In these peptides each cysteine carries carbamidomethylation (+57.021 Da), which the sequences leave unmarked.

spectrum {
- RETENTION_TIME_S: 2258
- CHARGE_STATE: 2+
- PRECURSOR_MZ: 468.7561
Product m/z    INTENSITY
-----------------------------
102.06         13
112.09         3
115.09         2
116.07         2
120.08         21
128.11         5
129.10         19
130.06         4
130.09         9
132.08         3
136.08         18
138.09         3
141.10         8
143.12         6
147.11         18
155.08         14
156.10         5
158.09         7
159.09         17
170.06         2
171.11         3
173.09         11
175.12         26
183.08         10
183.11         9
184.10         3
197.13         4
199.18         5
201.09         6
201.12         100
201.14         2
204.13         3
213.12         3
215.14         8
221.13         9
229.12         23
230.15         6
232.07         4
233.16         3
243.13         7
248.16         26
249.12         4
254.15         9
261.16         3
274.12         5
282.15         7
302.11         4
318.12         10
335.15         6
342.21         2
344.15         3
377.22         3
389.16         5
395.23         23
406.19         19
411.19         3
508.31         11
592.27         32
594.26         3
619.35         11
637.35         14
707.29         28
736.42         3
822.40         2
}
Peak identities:
a1	102.06
immonium F	120.08
y1-H2O	129.10
y1-NH3	130.09
y1	147.11
a2	173.09
b2-H2O	183.08
b2	201.09
y2-H2O	230.15
y2	248.16
b3-H2O	282.15
internal-VEI	342.21
y3-H2O	377.22
y3	395.23
b4-H2O	411.19
y4	508.31
y5-H2O	619.35
y5	637.35
y6	736.42
Peptide: EAVEIFTK
Match confidence: high
Modified residues: none | Mass error: +1.3 ppm | Explained intensity: 33% | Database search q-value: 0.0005 | Source protein: Acyl-coenzyme A dehydrogenase (PHATRDRAFT_11014, B7FTR6) | Taxon: Phaeodactylum tricornutum | Neutral mass: 935.498 Da
Probable second peptide in the scan: DLDWACR/2 at m/z 468.21, with y1 175.12, b2 229.12, y2 335.15, b3 344.15, y3 406.19, y4 592.27, y5 707.29

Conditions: The sample originates from Phaeodactylum tricornutum. The sample: strain: Pt1 CCMP2561; material: cells; time: 7 days. Protease for the digest: trypsin. The measurements used Q Exactive HF as the mass spectrometer and HCD for fragmentation.